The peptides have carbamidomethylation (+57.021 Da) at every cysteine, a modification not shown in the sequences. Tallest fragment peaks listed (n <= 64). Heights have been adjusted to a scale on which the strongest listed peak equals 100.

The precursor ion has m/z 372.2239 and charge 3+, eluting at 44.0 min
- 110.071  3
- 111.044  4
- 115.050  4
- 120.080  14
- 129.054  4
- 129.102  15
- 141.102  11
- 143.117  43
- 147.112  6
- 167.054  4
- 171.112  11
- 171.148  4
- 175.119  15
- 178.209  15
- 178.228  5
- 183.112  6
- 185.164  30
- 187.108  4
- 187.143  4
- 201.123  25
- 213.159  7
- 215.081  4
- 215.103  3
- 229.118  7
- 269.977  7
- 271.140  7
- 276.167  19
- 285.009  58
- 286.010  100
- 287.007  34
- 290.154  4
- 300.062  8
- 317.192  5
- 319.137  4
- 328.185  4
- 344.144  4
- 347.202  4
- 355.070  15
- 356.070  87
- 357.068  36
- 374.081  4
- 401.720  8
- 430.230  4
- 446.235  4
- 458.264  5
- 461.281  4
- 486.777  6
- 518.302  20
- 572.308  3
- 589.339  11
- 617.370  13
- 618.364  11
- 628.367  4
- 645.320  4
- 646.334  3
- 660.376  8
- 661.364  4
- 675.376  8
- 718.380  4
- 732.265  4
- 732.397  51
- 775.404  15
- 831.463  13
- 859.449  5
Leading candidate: AVIVDVK[+114.0429]TR
Confidence in the match: high
Formula: C48H87N15O15
Calculated mass: 1113.6506 Da
Share of listed intensity explained: 22%
Bonds covered: 7 of 8
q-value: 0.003
Source protein: Zinc finger ZZ-type and EF-hand domain-containing protein 1 (ZZEF1, O43149)
Assigned peaks: 175.12 is y1; 276.17 is y2; 518.30 is y3; 617.37 is y4; 732.40 is y5; 831.46 is y6; 171.11 is b2; 143.12 is a2; 328.19 is int IVD

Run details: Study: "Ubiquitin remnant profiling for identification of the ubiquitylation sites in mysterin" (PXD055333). Origin (species): Homo sapiens. Digested with trypsin. The mass spectrometer used was Orbitrap Fusion Lumos, with HCD as the fragmentation method.